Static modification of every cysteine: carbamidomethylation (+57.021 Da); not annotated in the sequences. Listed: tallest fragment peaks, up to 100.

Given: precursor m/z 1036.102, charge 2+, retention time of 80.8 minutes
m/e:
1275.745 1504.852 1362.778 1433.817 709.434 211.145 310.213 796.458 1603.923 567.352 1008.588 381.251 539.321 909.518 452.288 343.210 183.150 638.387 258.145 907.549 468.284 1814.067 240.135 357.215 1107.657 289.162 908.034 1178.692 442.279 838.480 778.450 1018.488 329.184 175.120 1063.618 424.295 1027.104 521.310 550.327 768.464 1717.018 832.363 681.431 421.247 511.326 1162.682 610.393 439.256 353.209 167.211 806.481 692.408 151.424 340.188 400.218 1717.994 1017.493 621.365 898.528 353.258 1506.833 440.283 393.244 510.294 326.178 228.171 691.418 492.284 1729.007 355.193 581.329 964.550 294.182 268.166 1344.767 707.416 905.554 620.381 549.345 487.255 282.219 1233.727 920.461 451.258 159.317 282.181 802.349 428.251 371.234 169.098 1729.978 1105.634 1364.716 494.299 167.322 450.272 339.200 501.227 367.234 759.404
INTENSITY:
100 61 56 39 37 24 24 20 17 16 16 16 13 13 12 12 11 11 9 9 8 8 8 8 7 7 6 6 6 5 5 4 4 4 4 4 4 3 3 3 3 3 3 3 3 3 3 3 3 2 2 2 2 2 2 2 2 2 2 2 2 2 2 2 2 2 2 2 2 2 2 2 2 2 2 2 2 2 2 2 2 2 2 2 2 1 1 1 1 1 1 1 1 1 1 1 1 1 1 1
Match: unknown
Observed mass: 2070.189 Da

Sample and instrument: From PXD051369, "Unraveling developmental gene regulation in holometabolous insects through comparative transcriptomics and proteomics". The sample comes from Bombyx mori. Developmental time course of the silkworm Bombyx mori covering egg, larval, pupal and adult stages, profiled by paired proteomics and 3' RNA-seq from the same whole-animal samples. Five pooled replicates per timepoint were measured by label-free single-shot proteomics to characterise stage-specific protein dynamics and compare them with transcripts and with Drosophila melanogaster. Conditions of this sample: material: whole animal; time: pupa, day 3 post-pupation; stage: pupa. Proteins were proteolysed with trypsin. MS instrument: Orbitrap Exploris 480 | fragmentation: HCD.